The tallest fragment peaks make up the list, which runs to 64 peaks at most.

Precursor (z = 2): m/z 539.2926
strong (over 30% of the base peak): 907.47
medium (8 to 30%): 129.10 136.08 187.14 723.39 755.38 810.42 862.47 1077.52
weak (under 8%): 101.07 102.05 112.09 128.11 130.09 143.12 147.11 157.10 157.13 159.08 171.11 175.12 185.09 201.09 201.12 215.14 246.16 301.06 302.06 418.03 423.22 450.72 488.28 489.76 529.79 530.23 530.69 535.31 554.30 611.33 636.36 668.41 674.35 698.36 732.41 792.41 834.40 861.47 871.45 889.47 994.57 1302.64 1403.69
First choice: VAPSSTSTSLK [confident, 99%]
Intensity explained: 61% | Bonds covered: 7 of 10 | Measured neutral mass: 1076.571 Da
Interpreted peaks: 907.47 = y9, 810.42 = y8, 129.10 = y1-18, 723.39 = y7, 143.12 = a2, 185.09 = int. PS, 171.11 = b2, 147.11 = y1, 889.47 = y9-18, 157.10 = int. PS-28, 489.76 = y10^2, 636.36 = y6, 130.09 = y1-17, 201.12 = int. SL, 535.31 = y5, 792.41 = y8-18

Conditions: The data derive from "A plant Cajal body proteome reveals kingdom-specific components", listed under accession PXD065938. Sample organism: Nicotiana benthamiana. Sample conditions: material: leaf nuclear fractions and isolated Cajal bodies; extract: fluorescence-activated sorted nuclei and particles, crosslink reversed; method: label-free, Orbitrap Exploris 480, top20 HCD; pooled peak list. Proteolytic enzyme: trypsin. Fragments with a clear isotope pattern were recalculated as singly charged ions.